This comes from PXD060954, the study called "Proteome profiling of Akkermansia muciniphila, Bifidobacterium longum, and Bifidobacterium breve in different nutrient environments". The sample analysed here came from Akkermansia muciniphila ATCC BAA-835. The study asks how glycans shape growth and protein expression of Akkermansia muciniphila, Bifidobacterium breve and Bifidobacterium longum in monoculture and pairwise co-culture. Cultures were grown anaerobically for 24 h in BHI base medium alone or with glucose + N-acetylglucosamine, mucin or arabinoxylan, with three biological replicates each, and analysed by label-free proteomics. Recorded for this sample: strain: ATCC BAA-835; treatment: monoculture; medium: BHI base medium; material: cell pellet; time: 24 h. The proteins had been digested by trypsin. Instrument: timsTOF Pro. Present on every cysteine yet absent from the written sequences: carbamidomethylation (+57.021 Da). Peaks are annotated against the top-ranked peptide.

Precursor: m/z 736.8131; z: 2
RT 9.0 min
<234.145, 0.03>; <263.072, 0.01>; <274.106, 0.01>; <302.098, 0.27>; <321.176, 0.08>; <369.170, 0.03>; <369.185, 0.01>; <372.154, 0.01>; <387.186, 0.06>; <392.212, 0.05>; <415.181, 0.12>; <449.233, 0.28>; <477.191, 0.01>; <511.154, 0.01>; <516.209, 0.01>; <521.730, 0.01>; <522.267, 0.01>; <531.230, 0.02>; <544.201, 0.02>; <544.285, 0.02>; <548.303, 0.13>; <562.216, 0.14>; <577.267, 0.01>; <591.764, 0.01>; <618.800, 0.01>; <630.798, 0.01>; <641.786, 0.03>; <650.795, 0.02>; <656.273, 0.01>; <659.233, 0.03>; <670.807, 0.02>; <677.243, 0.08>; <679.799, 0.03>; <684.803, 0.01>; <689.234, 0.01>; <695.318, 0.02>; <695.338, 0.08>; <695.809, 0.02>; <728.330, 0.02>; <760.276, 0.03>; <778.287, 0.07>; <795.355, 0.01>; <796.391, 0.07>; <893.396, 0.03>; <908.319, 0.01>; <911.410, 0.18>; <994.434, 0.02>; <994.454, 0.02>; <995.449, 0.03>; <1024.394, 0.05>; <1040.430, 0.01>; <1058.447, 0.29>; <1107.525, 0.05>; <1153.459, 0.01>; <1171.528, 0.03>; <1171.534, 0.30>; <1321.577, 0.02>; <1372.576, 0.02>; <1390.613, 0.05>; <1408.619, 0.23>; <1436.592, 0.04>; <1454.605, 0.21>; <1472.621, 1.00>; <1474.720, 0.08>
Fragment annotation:
ion	m/z
parent	1472.62
y11	1171.53
y10	1058.45
y5	449.23
b3	302.10
y9	911.41
b5	562.22
y6	548.30
b4	415.18
y7	695.34
b6	677.24
y3	321.18
b7	778.29
y8	796.39
a4	387.19
b9	1024.39
y11-CH4SO	1107.53
y4	392.21
b7-H2O	760.28
y2	234.15
y9-H2O	893.40
b6-H2O	659.23
y12-H2O++	641.79
b5-H2O	544.20
y12++	650.80
y10-CH4SO	994.45
int. M[Oxidation]DTM[Oxidation]	511.15
y10-H2O	1040.43
y11-H2O++	577.27
a3	274.11
Top hit: DGEIM[Oxidation]DTM[Oxidation]VGASSK
P(correct): 99%
Mass error: -3.7 ppm
Measured neutral mass: 1471.612 Da